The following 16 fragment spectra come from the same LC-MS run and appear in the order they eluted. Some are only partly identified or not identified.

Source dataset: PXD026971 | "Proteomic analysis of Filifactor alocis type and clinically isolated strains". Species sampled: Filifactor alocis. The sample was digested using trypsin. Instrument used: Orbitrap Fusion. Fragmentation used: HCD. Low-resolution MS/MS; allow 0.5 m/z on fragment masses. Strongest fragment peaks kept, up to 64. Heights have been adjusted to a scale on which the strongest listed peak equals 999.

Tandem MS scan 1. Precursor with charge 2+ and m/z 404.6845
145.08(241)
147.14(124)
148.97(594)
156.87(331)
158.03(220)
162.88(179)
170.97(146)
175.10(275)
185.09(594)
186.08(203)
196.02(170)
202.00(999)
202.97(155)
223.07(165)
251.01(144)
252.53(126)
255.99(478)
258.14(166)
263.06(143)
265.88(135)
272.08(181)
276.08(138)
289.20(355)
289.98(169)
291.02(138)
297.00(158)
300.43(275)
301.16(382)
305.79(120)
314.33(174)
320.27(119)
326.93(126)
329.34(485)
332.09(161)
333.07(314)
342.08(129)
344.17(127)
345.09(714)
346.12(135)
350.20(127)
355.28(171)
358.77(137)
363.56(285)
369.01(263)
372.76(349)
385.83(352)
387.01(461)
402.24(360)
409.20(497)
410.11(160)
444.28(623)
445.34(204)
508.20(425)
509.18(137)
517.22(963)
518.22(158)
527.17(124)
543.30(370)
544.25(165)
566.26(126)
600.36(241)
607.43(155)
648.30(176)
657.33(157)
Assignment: SGM[Oxidation]DLNR
Estimated confidence: fairly confident, 85%
Runners-up: anything else [doubtful, 15%]
Marked peaks:
145.08(241) b2
147.14(124) none
148.97(594) none
156.87(331) none
158.03(220) none
162.88(179) none
170.97(146) none
175.10(275) y1
185.09(594) none
186.08(203) none
196.02(170) none
202.00(999) none
202.97(155) none
223.07(165) none
251.01(144) none
252.53(126) none
255.99(478) none
258.14(166) none
263.06(143) none
265.88(135) none
272.08(181) y2-NH3
276.08(138) none
289.20(355) y2
289.98(169) none
291.02(138) none
297.00(158) none
300.43(275) none
301.16(382) none
305.79(120) none
314.33(174) none
320.27(119) none
326.93(126) none
329.34(485) none
332.09(161) none
333.07(314) none
342.08(129) none
344.17(127) none
345.09(714) none
346.12(135) none
350.20(127) none
355.28(171) none
358.77(137) none
363.56(285) none
369.01(263) none
372.76(349) none
385.83(352) none
387.01(461) none
402.24(360) y3
409.20(497) none
410.11(160) none
444.28(623) none
445.34(204) none
508.20(425) none
509.18(137) none
517.22(963) y4
518.22(158) y4 iso1
527.17(124) none
543.30(370) none
544.25(165) none
566.26(126) none
600.36(241) none
607.43(155) none
648.30(176) none
657.33(157) none

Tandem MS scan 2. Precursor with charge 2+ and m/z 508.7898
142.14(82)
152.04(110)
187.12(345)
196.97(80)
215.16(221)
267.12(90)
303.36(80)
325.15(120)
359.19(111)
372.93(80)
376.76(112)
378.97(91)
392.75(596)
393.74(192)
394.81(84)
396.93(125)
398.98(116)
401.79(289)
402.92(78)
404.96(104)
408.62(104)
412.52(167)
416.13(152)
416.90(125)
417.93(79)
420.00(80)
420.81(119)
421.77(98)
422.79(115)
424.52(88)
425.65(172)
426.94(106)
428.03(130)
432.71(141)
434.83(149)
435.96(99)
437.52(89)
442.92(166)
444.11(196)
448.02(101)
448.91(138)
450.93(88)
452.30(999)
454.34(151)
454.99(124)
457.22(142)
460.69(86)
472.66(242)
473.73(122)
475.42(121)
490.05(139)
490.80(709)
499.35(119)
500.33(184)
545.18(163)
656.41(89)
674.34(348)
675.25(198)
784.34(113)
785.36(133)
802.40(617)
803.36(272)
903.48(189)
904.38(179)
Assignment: LTQEEIRK
Estimated confidence: confident, 98%
Marked peaks:
142.14(82) none
152.04(110) none
187.12(345) a2
196.97(80) b2-H2O
215.16(221) b2
267.12(90) none
303.36(80) y2
325.15(120) b3-H2O
359.19(111) none
372.93(80) none
376.76(112) none
378.97(91) none
392.75(596) y6-H2O 2+
393.74(192) none
394.81(84) none
396.93(125) none
398.98(116) none
401.79(289) y6 2+
402.92(78) none
404.96(104) none
408.62(104) none
412.52(167) none
416.13(152) y3
416.90(125) none
417.93(79) none
420.00(80) none
420.81(119) none
421.77(98) none
422.79(115) none
424.52(88) none
425.65(172) none
426.94(106) none
428.03(130) none
432.71(141) none
434.83(149) none
435.96(99) none
437.52(89) none
442.92(166) none
444.11(196) none
448.02(101) none
448.91(138) none
450.93(88) none
452.30(999) y7 2+
454.34(151) none
454.99(124) none
457.22(142) none
460.69(86) none
472.66(242) none
473.73(122) none
475.42(121) none
490.05(139) none
490.80(709) none
499.35(119) none
500.33(184) none
545.18(163) y4
656.41(89) none
674.34(348) y5
675.25(198) y5 iso1
784.34(113) none
785.36(133) none
802.40(617) y6
803.36(272) y6 iso1
903.48(189) y7
904.38(179) none

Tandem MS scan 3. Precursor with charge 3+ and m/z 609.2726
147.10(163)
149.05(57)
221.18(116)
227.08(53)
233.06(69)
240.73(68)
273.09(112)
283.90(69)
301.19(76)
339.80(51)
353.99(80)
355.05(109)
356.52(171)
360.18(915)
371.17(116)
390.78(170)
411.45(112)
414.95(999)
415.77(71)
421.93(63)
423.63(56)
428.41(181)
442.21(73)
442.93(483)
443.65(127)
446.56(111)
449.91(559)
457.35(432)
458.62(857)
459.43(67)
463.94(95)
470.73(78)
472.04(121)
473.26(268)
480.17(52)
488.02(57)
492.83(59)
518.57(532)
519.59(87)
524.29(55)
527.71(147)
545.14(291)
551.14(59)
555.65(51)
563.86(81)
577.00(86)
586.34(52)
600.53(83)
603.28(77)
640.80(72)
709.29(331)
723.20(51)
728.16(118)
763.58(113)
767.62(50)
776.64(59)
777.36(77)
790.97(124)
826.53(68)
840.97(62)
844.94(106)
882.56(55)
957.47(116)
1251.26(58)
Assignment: no confident match

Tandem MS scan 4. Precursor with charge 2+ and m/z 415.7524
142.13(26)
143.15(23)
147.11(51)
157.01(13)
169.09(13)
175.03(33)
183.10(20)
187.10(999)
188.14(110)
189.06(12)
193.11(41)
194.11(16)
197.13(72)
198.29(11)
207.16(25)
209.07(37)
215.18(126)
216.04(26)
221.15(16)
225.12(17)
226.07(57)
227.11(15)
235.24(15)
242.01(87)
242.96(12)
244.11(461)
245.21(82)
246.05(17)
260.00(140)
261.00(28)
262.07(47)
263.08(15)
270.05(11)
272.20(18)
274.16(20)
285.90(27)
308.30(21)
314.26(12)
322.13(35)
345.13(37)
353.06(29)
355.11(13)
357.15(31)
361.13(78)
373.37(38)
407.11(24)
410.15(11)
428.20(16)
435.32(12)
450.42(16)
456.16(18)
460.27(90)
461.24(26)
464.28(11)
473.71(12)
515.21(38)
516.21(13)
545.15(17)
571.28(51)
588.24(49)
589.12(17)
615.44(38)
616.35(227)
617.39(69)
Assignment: TITSAIPK
Estimated confidence: fairly confident, 85%
Runners-up: anything else [doubtful, 15%]
Marked peaks:
142.13(26) none
143.15(23) none
147.11(51) y1
157.01(13) none
169.09(13) none
175.03(33) none
183.10(20) none
187.10(999) a2
188.14(110) none
189.06(12) none
193.11(41) none
194.11(16) none
197.13(72) b2-H2O
198.29(11) none
207.16(25) none
209.07(37) none
215.18(126) b2
216.04(26) none
221.15(16) none
225.12(17) none
226.07(57) none
227.11(15) none
235.24(15) none
242.01(87) none
242.96(12) none
244.11(461) y2
245.21(82) none
246.05(17) none
260.00(140) none
261.00(28) none
262.07(47) none
263.08(15) none
270.05(11) none
272.20(18) none
274.16(20) none
285.90(27) none
308.30(21) none
314.26(12) none
322.13(35) none
345.13(37) none
353.06(29) none
355.11(13) none
357.15(31) y3
361.13(78) none
373.37(38) none
407.11(24) none
410.15(11) none
428.20(16) none
435.32(12) none
450.42(16) none
456.16(18) none
460.27(90) none
461.24(26) none
464.28(11) none
473.71(12) none
515.21(38) y5
516.21(13) y5 iso1
545.15(17) none
571.28(51) none
588.24(49) none
589.12(17) none
615.44(38) none
616.35(227) y6
617.39(69) y6 iso1

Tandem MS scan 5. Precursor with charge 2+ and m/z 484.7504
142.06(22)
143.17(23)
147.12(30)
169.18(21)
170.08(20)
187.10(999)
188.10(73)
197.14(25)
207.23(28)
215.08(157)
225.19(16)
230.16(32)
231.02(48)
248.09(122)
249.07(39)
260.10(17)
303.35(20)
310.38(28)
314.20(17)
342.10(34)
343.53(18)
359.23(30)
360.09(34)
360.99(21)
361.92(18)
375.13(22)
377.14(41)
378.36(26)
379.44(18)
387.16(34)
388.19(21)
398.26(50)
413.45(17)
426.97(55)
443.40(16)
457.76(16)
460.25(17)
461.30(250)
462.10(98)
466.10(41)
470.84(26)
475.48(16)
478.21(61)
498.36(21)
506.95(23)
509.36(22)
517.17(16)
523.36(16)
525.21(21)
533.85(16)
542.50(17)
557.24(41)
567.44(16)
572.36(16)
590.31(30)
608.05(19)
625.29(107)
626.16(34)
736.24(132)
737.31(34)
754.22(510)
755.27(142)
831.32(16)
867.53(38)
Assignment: TIEFTETK
Estimated confidence: confident, 99%
Marked peaks:
142.06(22) none
143.17(23) none
147.12(30) y1
169.18(21) none
170.08(20) none
187.10(999) a2
188.10(73) none
197.14(25) b2-H2O
207.23(28) none
215.08(157) b2
225.19(16) none
230.16(32) y2-H2O
231.02(48) none
248.09(122) y2
249.07(39) none
260.10(17) none
303.35(20) none
310.38(28) none
314.20(17) none
342.10(34) none
343.53(18) none
359.23(30) y3-H2O
360.09(34) y3-NH3
360.99(21) none
361.92(18) none
375.13(22) none
377.14(41) y3
378.36(26) none
379.44(18) none
387.16(34) none
388.19(21) none
398.26(50) none
413.45(17) none
426.97(55) none
443.40(16) none
457.76(16) none
460.25(17) none
461.30(250) y4-NH3
462.10(98) y4-NH3 iso1
466.10(41) none
470.84(26) none
475.48(16) none
478.21(61) y4
498.36(21) none
506.95(23) none
509.36(22) none
517.17(16) none
523.36(16) none
525.21(21) none
533.85(16) none
542.50(17) none
557.24(41) none
567.44(16) none
572.36(16) none
590.31(30) none
608.05(19) none
625.29(107) y5
626.16(34) y5 iso1
736.24(132) y6-H2O
737.31(34) none
754.22(510) y6
755.27(142) y6 iso1
831.32(16) none
867.53(38) y7

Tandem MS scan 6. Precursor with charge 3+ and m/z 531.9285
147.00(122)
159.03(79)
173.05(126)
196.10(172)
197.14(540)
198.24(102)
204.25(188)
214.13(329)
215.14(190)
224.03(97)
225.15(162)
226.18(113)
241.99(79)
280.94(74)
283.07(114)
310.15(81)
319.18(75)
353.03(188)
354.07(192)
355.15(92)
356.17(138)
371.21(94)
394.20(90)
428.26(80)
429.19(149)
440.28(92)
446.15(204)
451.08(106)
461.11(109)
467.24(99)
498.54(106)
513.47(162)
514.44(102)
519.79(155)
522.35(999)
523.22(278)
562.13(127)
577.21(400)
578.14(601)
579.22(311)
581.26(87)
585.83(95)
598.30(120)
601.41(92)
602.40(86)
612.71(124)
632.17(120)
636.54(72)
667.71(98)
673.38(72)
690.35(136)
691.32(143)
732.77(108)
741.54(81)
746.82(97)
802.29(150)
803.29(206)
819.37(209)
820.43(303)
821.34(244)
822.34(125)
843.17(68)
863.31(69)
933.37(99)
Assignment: none found

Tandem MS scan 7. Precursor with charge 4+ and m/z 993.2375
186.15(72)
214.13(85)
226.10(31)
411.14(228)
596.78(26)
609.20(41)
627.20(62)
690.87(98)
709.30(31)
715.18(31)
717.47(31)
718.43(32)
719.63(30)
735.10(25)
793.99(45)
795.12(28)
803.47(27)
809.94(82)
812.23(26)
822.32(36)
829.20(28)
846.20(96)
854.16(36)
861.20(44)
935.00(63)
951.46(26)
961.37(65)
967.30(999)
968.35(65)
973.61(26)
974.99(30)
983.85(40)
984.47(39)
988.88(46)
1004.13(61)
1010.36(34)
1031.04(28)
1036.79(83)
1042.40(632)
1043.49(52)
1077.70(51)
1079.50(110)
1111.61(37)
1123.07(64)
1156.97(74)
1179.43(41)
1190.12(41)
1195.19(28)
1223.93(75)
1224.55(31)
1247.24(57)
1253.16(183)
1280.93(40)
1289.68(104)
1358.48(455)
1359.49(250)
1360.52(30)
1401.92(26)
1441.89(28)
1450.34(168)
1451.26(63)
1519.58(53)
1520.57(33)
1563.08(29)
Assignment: NVSSDTNQPQPPQPTPKPTPNPKPQDGPTEQTGQFSK
Estimated confidence: fairly confident, 90%
Marked peaks:
186.15(72) a2
214.13(85) b2
226.10(31) none
411.14(228) none
596.78(26) none
609.20(41) none
627.20(62) none
690.87(98) none
709.30(31) none
715.18(31) none
717.47(31) none
718.43(32) b7
719.63(30) none
735.10(25) none
793.99(45) none
795.12(28) none
803.47(27) none
809.94(82) none
812.23(26) none
822.32(36) none
829.20(28) none
846.20(96) b8
854.16(36) none
861.20(44) none
935.00(63) none
951.46(26) none
961.37(65) none
967.30(999) y27 3+
968.35(65) none
973.61(26) none
974.99(30) none
983.85(40) none
984.47(39) none
988.88(46) prec-H2O 4+
1004.13(61) none
1010.36(34) none
1031.04(28) none
1036.79(83) none
1042.40(632) y29 3+
1043.49(52) none
1077.70(51) y20 2+
1079.50(110) none
1111.61(37) none
1123.07(64) none
1156.97(74) none
1179.43(41) y11
1190.12(41) y22 2+
1195.19(28) none
1223.93(75) none
1224.55(31) none
1247.24(57) none
1253.16(183) y35 3+
1280.93(40) none
1289.68(104) none
1358.48(455) none
1359.49(250) none
1360.52(30) none
1401.92(26) y26 2+
1441.89(28) none
1450.34(168) y27 2+
1451.26(63) none
1519.58(53) y14
1520.57(33) y14 iso1
1563.08(29) y29 2+

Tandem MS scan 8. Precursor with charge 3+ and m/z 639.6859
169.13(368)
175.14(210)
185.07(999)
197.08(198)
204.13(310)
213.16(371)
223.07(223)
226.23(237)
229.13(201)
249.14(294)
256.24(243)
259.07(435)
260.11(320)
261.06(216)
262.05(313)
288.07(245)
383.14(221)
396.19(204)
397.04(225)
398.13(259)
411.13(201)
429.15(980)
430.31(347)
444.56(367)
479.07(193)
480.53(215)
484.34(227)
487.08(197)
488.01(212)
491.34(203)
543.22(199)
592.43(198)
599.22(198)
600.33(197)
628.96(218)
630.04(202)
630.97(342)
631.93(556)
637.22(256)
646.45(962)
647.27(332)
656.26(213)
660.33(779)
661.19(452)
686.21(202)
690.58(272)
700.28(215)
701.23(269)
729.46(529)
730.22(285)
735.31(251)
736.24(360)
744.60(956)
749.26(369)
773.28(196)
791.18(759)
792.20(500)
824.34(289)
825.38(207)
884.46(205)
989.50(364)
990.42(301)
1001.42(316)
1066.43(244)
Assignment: no confident match

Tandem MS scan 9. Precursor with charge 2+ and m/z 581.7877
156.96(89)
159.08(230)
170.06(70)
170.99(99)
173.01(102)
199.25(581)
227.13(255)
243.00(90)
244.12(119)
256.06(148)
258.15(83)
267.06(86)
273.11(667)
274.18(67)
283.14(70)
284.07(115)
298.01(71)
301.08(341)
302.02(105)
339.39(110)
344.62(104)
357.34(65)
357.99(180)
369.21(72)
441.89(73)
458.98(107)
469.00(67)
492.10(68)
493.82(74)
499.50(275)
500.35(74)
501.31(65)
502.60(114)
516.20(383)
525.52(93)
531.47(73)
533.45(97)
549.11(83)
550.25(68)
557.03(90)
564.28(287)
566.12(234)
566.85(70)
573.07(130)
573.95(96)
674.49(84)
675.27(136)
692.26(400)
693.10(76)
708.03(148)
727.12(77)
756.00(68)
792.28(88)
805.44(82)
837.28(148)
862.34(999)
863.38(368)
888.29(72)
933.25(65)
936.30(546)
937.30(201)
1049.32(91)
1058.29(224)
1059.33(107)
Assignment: NWGIQC[Carbamidomethyl]VASK
Estimated confidence: tentative, 55%
Runners-up: anything else [tentative, 45%]
Marked peaks:
156.96(89) none
159.08(230) imm(W)
170.06(70) none
170.99(99) none
173.01(102) none
199.25(581) none
227.13(255) none
243.00(90) none
244.12(119) none
256.06(148) none
258.15(83) none
267.06(86) none
273.11(667) a2
274.18(67) none
283.14(70) b2-H2O
284.07(115) b2-NH3
298.01(71) none
301.08(341) b2
302.02(105) none
339.39(110) none
344.62(104) none
357.34(65) none
357.99(180) b3
369.21(72) none
441.89(73) none
458.98(107) none
469.00(67) none
492.10(68) none
493.82(74) none
499.50(275) none
500.35(74) none
501.31(65) none
502.60(114) none
516.20(383) none
525.52(93) none
531.47(73) none
533.45(97) none
549.11(83) none
550.25(68) none
557.03(90) none
564.28(287) y5
566.12(234) none
566.85(70) none
573.07(130) none
573.95(96) none
674.49(84) none
675.27(136) y6-NH3
692.26(400) y6
693.10(76) y6 iso1
708.03(148) none
727.12(77) none
756.00(68) none
792.28(88) none
805.44(82) y7
837.28(148) none
862.34(999) y8
863.38(368) y8 iso1
888.29(72) none
933.25(65) none
936.30(546) none
937.30(201) none
1049.32(91) none
1058.29(224) none
1059.33(107) none

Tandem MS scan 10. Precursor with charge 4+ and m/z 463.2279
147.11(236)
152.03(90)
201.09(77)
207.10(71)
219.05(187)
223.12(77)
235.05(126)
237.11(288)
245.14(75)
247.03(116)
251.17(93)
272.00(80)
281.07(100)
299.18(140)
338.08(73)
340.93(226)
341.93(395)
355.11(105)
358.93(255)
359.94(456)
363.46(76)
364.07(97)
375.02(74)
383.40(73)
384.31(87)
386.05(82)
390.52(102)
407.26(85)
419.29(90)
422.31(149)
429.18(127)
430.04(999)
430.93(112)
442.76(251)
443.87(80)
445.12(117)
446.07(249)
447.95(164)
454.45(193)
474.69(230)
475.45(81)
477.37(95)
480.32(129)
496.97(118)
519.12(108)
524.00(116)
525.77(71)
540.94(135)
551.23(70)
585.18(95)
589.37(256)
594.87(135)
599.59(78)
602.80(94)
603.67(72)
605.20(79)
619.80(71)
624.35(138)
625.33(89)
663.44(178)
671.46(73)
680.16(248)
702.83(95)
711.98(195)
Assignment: not identified

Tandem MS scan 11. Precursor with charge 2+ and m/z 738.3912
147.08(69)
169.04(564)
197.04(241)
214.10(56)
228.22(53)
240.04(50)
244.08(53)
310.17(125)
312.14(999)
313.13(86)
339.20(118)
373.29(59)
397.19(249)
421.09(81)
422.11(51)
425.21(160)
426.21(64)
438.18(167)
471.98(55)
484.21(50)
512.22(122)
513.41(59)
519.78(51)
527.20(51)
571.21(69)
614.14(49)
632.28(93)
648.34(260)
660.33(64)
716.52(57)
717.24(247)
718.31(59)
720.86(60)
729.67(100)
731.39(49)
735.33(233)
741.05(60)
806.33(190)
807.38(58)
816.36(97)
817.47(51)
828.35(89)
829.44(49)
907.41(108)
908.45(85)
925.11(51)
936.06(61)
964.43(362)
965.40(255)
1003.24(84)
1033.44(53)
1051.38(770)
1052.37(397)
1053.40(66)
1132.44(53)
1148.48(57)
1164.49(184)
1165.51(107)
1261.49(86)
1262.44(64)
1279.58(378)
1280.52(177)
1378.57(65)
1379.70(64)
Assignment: no reliable match

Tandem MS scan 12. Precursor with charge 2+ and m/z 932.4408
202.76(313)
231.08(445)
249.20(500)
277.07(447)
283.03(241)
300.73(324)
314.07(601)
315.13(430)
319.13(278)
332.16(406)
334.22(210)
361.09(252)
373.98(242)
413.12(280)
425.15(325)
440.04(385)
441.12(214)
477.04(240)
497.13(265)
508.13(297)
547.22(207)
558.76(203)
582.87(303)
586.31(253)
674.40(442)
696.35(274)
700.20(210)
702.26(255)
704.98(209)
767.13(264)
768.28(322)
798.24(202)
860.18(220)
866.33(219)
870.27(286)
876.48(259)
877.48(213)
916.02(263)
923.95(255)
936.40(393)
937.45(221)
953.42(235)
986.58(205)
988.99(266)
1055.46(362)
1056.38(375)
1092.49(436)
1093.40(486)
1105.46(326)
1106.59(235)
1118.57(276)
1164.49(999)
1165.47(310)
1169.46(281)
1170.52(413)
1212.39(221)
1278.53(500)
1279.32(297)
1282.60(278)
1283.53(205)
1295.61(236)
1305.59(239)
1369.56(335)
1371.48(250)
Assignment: unknown

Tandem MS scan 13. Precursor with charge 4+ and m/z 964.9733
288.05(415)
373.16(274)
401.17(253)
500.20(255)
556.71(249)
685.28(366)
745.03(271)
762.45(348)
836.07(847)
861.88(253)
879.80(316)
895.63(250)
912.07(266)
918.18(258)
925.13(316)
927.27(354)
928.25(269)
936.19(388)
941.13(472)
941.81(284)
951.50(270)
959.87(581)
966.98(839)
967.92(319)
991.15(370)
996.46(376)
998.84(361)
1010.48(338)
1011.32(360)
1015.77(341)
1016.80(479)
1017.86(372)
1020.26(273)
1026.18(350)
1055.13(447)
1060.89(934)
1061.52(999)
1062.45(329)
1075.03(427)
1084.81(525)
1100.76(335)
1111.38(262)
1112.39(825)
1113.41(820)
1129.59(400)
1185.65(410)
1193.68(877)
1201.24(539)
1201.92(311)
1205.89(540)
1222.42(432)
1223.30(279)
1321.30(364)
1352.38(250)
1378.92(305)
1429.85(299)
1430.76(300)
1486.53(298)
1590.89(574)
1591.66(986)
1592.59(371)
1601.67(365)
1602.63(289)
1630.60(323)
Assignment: unassigned

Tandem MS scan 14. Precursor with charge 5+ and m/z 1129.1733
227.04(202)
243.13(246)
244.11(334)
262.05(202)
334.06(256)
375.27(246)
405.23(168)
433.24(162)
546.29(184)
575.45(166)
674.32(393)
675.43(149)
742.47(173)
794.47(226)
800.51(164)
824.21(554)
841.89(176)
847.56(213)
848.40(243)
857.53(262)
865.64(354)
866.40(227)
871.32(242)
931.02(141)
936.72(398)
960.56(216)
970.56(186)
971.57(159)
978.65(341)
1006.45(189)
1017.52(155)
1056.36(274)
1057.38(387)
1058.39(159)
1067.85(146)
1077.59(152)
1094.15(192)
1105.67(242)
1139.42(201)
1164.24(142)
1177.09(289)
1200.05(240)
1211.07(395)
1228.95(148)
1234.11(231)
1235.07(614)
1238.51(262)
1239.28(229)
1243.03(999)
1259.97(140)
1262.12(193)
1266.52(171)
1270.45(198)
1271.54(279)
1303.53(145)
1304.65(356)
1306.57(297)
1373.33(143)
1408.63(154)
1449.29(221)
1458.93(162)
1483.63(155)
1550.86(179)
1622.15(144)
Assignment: no peptide assigned

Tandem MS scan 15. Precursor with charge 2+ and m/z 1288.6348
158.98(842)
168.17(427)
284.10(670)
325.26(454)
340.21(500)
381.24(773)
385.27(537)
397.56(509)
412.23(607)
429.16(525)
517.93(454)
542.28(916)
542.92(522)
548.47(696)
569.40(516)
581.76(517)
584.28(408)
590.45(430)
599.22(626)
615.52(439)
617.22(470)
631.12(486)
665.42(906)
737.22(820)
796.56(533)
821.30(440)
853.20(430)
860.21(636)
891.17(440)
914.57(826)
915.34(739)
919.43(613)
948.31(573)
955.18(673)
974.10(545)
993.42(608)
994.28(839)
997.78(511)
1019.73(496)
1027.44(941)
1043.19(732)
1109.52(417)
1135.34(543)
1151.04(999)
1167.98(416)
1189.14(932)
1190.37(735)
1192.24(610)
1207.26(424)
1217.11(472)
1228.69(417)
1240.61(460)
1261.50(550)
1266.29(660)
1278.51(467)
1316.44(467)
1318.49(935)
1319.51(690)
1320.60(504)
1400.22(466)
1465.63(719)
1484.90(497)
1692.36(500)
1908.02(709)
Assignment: SVVDSFLAEYFGAYLEENPQVAK
Estimated confidence: leaning, 75%
Runners-up: anything else [doubtful, 25%]
Marked peaks:
158.98(842) a2
168.17(427) none
284.10(670) none
325.26(454) none
340.21(500) none
381.24(773) none
385.27(537) none
397.56(509) none
412.23(607) none
429.16(525) none
517.93(454) none
542.28(916) y5
542.92(522) none
548.47(696) none
569.40(516) none
581.76(517) none
584.28(408) none
590.45(430) none
599.22(626) none
615.52(439) none
617.22(470) b6-H2O
631.12(486) none
665.42(906) none
737.22(820) none
796.56(533) none
821.30(440) none
853.20(430) none
860.21(636) none
891.17(440) none
914.57(826) none
915.34(739) none
919.43(613) none
948.31(573) b9
955.18(673) none
974.10(545) none
993.42(608) none
994.28(839) none
997.78(511) none
1019.73(496) none
1027.44(941) y9
1043.19(732) none
1109.52(417) none
1135.34(543) none
1151.04(999) none
1167.98(416) none
1189.14(932) none
1190.37(735) none
1192.24(610) none
1207.26(424) none
1217.11(472) none
1228.69(417) none
1240.61(460) none
1261.50(550) y11
1266.29(660) none
1278.51(467) none
1316.44(467) none
1318.49(935) y12
1319.51(690) y12 iso1
1320.60(504) none
1400.22(466) none
1465.63(719) y13
1484.90(497) none
1692.36(500) none
1908.02(709) none

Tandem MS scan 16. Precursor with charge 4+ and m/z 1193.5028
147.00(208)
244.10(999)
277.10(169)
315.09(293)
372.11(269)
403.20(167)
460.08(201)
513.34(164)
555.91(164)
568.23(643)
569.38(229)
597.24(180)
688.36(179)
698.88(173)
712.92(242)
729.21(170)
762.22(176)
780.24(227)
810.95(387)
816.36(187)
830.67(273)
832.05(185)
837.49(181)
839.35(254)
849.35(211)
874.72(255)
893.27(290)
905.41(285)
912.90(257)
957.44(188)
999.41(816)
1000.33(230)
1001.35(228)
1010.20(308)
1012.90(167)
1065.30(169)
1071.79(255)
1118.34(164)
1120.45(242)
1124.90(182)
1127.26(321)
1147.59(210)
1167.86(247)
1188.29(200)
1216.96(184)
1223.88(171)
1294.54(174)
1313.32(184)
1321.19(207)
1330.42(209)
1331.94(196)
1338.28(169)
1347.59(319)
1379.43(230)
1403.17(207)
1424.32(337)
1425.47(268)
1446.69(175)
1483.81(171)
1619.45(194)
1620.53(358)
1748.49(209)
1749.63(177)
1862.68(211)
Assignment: no confident match